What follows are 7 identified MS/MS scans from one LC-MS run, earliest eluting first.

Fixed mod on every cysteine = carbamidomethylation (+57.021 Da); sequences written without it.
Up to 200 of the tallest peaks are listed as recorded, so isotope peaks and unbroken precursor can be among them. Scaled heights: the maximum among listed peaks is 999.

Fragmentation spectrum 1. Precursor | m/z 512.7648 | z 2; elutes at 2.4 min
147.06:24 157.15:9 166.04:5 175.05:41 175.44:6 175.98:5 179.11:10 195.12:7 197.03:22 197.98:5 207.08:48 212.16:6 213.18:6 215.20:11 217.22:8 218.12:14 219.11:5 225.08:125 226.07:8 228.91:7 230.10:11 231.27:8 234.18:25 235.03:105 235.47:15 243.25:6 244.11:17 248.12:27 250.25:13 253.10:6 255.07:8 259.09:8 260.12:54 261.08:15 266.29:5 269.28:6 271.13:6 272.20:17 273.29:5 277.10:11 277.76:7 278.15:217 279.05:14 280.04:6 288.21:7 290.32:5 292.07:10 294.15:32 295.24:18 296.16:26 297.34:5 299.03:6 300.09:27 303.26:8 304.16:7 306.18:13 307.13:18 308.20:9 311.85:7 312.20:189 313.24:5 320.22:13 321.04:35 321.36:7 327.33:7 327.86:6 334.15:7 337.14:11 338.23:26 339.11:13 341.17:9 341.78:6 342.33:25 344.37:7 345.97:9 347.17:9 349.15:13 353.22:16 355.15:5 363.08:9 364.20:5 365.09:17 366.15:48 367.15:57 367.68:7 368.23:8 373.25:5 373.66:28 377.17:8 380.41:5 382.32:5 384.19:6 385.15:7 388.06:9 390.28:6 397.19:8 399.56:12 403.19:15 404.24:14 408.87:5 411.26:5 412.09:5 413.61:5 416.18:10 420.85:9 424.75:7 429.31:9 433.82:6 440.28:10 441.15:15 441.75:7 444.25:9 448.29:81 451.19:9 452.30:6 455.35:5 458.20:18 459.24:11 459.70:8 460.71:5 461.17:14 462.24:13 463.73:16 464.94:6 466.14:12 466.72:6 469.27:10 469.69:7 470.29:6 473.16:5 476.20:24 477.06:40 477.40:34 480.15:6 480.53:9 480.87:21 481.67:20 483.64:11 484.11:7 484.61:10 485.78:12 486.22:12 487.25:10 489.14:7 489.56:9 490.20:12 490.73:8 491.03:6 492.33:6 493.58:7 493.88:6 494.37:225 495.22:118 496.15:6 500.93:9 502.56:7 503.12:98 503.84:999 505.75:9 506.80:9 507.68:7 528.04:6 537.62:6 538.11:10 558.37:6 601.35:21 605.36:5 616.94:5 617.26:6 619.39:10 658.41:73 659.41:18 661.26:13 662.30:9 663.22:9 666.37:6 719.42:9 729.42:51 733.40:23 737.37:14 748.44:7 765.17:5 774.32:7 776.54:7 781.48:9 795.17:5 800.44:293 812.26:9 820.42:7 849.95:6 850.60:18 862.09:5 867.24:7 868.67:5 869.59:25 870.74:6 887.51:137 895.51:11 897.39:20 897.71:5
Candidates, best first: {"HSAAGNAQLR": "98%"}
Mods: none
Peak assignments: 175.05 -> y1, 601.35 -> y5, 658.41 -> y6, 729.42 -> y7, 800.44 -> y8, 887.51 -> y9, 225.08 -> b2, 296.16 -> b3, 367.15 -> b4, 869.59 -> y9-H2O, 207.08 -> b2-H2O, 278.15 -> b3-H2O, 197.03 -> a2, 503.84 -> precursor-H2O++, 659.41 -> y6 13C, 870.74 -> y9-H2O 13C

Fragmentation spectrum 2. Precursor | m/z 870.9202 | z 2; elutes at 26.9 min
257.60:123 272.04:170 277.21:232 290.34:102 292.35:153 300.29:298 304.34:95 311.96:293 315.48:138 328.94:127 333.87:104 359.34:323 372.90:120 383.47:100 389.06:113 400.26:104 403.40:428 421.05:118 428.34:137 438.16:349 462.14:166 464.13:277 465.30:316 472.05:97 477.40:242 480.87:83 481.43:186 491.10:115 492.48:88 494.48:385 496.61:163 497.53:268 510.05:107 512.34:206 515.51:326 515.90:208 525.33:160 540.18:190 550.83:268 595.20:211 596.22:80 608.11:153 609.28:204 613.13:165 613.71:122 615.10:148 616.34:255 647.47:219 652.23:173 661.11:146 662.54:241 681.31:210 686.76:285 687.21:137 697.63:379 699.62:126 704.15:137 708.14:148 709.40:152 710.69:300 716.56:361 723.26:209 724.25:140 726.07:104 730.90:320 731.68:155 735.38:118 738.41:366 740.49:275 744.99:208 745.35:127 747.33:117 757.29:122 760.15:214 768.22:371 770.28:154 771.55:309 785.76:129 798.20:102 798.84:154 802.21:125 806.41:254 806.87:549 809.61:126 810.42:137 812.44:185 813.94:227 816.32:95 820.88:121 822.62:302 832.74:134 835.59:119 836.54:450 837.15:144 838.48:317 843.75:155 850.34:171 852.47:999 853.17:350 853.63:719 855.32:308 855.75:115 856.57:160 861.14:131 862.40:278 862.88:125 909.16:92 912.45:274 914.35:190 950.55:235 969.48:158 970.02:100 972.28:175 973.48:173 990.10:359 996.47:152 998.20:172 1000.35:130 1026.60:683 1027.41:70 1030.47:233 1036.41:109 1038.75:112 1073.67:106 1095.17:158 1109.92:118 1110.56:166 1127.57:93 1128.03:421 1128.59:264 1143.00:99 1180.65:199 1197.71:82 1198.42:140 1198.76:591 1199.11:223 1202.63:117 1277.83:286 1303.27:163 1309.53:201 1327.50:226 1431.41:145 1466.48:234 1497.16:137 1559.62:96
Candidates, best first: {"VGVSAEATGGGSSNEYKK": "99%"}
Mods: none
Peak assignments: 438.16 -> y3, 681.31 -> y5, 768.22 -> y6, 855.32 -> y7, 912.45 -> y8, 969.48 -> y9, 1026.60 -> y10, 1127.57 -> y11, 1198.76 -> y12, 1327.50 -> y13, 525.33 -> b6-H2O, 1027.41 -> y10 13C

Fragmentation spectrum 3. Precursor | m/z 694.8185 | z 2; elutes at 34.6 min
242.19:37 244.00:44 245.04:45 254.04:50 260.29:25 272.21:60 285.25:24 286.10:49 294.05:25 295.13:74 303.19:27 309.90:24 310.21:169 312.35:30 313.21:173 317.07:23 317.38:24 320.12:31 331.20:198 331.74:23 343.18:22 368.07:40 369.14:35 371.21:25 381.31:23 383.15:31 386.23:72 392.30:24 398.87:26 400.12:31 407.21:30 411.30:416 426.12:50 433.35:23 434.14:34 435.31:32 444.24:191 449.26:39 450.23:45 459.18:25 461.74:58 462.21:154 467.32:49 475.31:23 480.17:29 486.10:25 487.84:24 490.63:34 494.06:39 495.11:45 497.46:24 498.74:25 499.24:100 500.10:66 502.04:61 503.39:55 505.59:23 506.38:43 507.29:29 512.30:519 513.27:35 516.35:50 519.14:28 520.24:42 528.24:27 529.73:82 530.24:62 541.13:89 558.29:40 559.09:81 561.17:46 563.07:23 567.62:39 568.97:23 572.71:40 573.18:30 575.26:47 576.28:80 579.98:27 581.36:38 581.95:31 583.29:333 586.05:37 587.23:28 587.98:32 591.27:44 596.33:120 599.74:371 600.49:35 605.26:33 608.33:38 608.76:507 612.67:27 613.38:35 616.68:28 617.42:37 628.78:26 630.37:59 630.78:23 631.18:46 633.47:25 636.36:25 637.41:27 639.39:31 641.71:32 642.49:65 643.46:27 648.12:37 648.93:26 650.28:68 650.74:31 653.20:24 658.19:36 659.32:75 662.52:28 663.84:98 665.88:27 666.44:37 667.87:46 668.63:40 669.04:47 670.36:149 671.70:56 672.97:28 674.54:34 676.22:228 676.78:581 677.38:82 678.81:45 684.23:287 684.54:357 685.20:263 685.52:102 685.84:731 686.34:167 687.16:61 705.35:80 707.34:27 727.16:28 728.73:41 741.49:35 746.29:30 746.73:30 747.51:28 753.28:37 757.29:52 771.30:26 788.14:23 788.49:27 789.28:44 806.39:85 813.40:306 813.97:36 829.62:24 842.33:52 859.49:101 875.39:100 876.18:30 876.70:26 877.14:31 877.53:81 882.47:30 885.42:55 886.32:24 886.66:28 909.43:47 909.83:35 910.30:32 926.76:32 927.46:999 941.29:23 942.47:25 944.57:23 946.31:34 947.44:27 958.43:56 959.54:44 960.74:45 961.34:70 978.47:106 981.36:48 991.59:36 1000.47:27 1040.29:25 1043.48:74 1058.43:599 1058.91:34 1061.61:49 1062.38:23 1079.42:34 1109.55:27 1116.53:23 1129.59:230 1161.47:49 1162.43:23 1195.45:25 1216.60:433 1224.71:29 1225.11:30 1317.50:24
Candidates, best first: {"ATSAMNETATTYK": "99%"}
Mods: none
Peak assignments: 310.21 -> y2, 411.30 -> y3, 512.30 -> y4, 583.29 -> y5, 684.54 -> y6, 813.40 -> y7, 927.46 -> y8, 1058.43 -> y9, 529.73 -> y9++, 1129.59 -> y10, 1216.60 -> y11, 608.76 -> y11++, 331.20 -> b4, 462.21 -> b5, 576.28 -> b6, 705.35 -> b7, 806.39 -> b8, 877.53 -> b9, 978.47 -> b10, 1079.42 -> b11, 909.43 -> y8-H2O, 242.19 -> b3-H2O, 313.21 -> b4-H2O, 444.24 -> b5-H2O, 558.29 -> b6-H2O, 859.49 -> b9-H2O, 303.19 -> a4, 685.84 -> precursor-H2O++, 513.27 -> y4 13C

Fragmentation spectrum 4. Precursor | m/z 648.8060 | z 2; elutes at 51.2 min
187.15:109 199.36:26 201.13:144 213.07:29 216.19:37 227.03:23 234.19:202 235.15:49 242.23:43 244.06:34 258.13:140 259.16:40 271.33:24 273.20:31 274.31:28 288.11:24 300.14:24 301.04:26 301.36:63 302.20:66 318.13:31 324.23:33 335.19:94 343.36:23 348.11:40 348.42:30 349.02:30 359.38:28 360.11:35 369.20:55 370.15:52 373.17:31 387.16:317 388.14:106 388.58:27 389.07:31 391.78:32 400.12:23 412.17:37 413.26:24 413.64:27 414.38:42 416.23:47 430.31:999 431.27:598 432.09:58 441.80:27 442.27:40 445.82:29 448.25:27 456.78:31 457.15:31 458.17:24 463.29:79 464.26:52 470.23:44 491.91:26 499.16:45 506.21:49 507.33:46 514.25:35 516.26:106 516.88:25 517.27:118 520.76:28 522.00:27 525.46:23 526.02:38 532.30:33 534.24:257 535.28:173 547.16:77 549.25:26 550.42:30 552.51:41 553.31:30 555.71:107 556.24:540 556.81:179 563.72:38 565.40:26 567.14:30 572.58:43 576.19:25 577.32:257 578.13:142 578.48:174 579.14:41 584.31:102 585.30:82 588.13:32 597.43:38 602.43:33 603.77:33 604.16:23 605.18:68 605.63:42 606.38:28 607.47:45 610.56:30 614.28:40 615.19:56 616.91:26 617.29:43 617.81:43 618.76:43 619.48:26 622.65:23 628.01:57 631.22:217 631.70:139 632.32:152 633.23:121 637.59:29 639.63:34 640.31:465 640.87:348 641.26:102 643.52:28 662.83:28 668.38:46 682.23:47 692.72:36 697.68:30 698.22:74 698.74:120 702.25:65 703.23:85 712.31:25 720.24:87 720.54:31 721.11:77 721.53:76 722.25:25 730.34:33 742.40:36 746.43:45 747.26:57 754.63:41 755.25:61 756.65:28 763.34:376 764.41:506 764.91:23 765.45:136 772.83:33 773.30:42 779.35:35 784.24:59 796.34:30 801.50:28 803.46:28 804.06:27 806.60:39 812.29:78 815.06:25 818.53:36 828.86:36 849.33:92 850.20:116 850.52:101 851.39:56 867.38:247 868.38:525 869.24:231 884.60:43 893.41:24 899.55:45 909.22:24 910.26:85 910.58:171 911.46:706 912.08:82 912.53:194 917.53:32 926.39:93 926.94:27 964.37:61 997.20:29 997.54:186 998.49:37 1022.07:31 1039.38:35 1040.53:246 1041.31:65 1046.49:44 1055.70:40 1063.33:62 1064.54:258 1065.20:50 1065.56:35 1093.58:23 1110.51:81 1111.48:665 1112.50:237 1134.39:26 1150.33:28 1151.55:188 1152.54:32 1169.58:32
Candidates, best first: {"SVAEFDAM[Oxidation]PVSK": "99%"}
Mods: oxidation on M8
Peak assignments: 234.19 -> y2, 430.31 -> y4, 577.32 -> y5, 763.34 -> y7, 910.58 -> y8, 1110.51 -> y10, 556.24 -> y10++, 187.15 -> b2, 258.13 -> b3, 387.16 -> b4, 534.24 -> b5, 720.24 -> b7, 867.38 -> b8, 964.37 -> b9, 369.20 -> b4-H2O, 516.26 -> b5-H2O, 849.33 -> b8-H2O, 388.14 -> b4 13C

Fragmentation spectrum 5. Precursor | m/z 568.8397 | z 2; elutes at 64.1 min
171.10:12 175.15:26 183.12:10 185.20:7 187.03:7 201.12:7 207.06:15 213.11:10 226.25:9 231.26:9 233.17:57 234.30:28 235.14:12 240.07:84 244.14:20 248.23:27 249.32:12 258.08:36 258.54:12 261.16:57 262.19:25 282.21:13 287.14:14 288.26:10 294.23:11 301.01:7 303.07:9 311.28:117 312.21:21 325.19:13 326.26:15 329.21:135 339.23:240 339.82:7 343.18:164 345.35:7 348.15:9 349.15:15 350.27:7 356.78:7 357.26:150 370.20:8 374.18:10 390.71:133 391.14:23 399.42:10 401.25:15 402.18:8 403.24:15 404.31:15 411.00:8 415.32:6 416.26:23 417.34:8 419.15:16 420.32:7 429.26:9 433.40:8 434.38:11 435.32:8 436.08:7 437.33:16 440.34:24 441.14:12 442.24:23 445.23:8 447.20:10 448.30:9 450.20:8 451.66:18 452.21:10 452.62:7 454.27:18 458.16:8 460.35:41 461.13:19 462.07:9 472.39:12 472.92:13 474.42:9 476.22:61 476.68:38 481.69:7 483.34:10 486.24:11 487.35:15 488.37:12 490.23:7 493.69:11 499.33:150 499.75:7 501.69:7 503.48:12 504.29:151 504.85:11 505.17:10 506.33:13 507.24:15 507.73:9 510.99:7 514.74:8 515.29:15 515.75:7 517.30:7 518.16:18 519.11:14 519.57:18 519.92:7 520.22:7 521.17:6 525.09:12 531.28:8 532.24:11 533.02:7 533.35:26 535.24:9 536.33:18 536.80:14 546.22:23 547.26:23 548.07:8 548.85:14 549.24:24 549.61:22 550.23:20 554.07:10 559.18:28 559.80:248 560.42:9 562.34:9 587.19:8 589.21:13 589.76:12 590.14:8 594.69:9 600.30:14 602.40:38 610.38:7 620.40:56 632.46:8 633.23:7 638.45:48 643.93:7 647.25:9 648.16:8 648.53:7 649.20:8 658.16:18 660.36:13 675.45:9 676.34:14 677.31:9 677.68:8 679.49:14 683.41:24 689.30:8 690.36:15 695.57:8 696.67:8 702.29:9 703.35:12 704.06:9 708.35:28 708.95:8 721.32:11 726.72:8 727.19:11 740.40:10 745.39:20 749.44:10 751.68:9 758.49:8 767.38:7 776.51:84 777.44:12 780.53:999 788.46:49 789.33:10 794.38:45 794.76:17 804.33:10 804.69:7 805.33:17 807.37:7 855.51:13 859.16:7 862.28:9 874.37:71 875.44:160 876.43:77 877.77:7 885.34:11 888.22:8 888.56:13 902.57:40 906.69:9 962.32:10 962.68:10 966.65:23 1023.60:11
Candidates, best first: {"IGSVPLAGVPAR": "99%"}
Mods: none
Peak assignments: 175.15 -> y1, 343.18 -> y3, 442.24 -> y4, 499.33 -> y5, 683.41 -> y7, 780.53 -> y8, 390.71 -> y8++, 440.34 -> y9++, 966.65 -> y10, 258.08 -> b3, 357.26 -> b4, 638.45 -> b7, 794.38 -> b9, 240.07 -> b3-H2O, 339.23 -> b4-H2O, 620.40 -> b7-H2O, 776.51 -> b9-H2O, 329.21 -> a4, 559.80 -> precursor-H2O++, 777.44 -> b9-H2O 13C

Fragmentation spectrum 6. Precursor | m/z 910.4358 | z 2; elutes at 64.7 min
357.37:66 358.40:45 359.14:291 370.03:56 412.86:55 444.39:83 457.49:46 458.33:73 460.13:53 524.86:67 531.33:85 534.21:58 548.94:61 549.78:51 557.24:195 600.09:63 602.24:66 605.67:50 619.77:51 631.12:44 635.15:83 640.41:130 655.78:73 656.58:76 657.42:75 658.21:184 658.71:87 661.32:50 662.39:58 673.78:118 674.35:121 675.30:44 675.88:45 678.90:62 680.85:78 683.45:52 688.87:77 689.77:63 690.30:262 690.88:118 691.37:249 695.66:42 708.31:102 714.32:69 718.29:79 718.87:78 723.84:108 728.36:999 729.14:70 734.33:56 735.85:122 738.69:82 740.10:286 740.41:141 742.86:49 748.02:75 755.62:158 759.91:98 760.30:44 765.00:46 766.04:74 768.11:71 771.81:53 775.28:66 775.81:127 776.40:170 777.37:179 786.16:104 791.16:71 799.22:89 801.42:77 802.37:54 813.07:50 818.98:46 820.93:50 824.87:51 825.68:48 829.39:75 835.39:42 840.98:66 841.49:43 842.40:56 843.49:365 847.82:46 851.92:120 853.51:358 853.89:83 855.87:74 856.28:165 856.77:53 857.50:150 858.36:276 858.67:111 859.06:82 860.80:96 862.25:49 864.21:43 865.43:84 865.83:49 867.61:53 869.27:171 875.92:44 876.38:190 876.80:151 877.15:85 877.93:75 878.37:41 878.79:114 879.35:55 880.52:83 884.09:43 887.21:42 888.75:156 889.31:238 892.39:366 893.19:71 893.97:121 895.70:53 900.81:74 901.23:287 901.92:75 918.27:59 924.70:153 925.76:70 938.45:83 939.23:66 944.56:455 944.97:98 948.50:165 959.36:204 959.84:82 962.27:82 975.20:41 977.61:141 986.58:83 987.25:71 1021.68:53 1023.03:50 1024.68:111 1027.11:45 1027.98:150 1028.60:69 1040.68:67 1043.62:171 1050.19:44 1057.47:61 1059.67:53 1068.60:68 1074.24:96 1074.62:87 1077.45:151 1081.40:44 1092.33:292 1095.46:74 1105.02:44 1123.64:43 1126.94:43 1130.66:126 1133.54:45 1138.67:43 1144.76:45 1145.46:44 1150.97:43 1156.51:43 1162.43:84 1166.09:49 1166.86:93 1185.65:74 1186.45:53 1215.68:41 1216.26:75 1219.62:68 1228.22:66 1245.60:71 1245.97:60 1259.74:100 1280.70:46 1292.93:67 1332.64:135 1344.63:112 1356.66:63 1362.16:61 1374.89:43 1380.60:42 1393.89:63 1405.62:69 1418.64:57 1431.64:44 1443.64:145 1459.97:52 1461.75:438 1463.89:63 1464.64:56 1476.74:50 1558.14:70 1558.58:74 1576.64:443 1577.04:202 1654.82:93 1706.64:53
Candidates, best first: {"LDQMSDSVTGQTVVDPK": "99%"}
Mods: none
Peak assignments: 359.14 -> y3, 458.33 -> y4, 843.49 -> y8, 944.56 -> y9, 1043.62 -> y10, 1130.66 -> y11, 1332.64 -> y13, 853.89 -> y16++, 690.30 -> b6, 777.37 -> b7, 876.38 -> b8, 1162.43 -> b11, 1461.75 -> b14, 1576.64 -> b15, 640.41 -> y6-H2O, 760.30 -> b7-NH3, 858.36 -> b8-H2O, 959.36 -> b9-H2O, 1145.46 -> b11-NH3, 1344.63 -> b13-H2O, 1443.64 -> b14-H2O, 662.39 -> a6, 557.24 -> b5-H2O or y5

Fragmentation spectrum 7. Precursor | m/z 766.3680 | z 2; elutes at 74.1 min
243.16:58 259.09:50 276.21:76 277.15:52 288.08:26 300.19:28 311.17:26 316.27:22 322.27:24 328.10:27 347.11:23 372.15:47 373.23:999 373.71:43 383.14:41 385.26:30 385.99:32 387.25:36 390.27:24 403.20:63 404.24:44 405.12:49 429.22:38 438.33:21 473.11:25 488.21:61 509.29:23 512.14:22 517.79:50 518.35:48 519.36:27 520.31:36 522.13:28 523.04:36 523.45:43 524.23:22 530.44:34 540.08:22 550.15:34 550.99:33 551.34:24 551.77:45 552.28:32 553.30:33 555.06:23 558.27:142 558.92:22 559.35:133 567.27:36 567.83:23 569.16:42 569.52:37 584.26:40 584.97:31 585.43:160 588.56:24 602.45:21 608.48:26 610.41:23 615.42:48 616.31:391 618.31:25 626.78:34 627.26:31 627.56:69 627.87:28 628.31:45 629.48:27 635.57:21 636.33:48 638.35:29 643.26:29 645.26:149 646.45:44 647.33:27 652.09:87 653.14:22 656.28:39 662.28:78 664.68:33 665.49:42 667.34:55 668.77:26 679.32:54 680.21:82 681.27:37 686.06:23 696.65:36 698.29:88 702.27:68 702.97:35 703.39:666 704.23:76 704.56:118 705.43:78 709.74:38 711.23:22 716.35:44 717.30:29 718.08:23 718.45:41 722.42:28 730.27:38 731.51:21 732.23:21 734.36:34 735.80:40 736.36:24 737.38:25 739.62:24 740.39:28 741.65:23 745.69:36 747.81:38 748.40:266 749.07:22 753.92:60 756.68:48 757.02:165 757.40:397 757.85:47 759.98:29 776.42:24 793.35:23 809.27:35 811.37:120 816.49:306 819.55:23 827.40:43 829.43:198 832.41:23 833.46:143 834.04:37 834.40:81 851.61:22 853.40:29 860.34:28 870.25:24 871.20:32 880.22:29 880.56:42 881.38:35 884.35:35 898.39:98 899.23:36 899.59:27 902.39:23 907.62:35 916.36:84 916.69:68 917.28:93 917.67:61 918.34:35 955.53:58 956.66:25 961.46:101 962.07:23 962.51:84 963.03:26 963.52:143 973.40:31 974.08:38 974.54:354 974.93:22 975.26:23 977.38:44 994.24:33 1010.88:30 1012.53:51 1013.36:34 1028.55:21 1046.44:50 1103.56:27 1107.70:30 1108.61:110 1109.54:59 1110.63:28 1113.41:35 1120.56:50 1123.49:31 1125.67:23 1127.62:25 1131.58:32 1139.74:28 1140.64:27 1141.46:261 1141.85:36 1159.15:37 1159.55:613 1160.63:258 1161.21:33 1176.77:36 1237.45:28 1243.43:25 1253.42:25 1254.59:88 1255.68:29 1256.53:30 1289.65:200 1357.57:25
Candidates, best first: {"IEEGEGTLSGWPTR": "99%"}
Mods: none
Peak assignments: 276.21 -> y2, 373.23 -> y3, 559.35 -> y4, 616.31 -> y5, 703.39 -> y6, 816.49 -> y7, 974.54 -> y9, 1103.56 -> y10, 1160.63 -> y11, 1289.65 -> y12, 645.26 -> y12++, 243.16 -> b2, 372.15 -> b3, 429.22 -> b4, 558.27 -> b5, 716.35 -> b7, 829.43 -> b8, 916.36 -> b9, 973.40 -> b10, 1159.55 -> b11, 1256.53 -> b12, 1357.57 -> b13, 698.29 -> b7-H2O, 811.37 -> b8-H2O, 898.39 -> b9-H2O, 1141.46 -> b11-H2O, 757.40 -> precursor-H2O++, 704.23 -> y6 13C, 899.23 -> b9-H2O 13C

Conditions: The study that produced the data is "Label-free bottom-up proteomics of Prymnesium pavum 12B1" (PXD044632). The sample is from Prymnesium parvum. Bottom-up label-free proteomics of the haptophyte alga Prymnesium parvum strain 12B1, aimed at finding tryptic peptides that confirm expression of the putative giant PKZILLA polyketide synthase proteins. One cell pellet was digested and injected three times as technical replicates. Conditions of this sample: strain: 12B1; material: lyophilized cell pellet; extract: tryptic peptides (urea/SDS lysate). Proteolysis: trypsin. Instrument used: Orbitrap Fusion. Fragmentation used: CID. Fragments were measured at unit resolution, so match them within 0.5 m/z.